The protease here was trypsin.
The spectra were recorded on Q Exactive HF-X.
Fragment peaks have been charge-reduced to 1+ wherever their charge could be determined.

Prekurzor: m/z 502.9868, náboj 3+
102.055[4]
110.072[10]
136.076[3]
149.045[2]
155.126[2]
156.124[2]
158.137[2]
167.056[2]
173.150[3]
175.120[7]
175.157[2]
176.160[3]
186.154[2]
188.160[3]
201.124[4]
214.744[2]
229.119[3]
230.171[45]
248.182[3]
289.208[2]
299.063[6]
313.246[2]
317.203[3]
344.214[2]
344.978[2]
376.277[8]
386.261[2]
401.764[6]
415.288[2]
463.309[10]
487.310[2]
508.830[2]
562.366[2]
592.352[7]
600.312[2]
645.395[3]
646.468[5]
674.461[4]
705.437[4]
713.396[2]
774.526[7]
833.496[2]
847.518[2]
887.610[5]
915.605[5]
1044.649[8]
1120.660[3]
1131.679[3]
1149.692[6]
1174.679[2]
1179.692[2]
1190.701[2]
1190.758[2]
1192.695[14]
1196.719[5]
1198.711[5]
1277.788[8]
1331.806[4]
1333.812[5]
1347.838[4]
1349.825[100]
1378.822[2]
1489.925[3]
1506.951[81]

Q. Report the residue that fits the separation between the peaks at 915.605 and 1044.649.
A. The peaks are 129.044 apart, matching glutamate (E) with residue mass 129.043.

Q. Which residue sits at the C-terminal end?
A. K (lysine).

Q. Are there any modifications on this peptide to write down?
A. Yes, the peptide is modified: a TMT 6/10/11-plex tag on the N-terminus, a TMT 6/10/11-plex tag on K2 and a TMT 6/10/11-plex tag on K7.

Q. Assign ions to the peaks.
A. y1 = 376.277 | y2 = 463.309 | y3 = 592.352 | y4 = 705.437 | y5 = 833.496 | y6 = 1190.758 | b1 = 317.203 | b2 = 674.461 | b3^2 = 401.764 | b4 = 915.605 | b5 = 1044.649 | b6 = 1131.679 | y4-H2O^2 = 344.214 | a1 = 289.208 | a2 = 646.468 | a3 = 774.526 | a4 = 887.610 | parent = 1506.951 | imm E = 102.055 | whole tag = 230.171

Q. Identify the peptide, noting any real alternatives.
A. (+229.16)-SK(+229.16)QLESK(+229.16) - 99%

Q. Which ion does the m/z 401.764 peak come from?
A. The signal at m/z 401.764 is annotated b3^2: the first 3 residues (SKQ), charge 2+.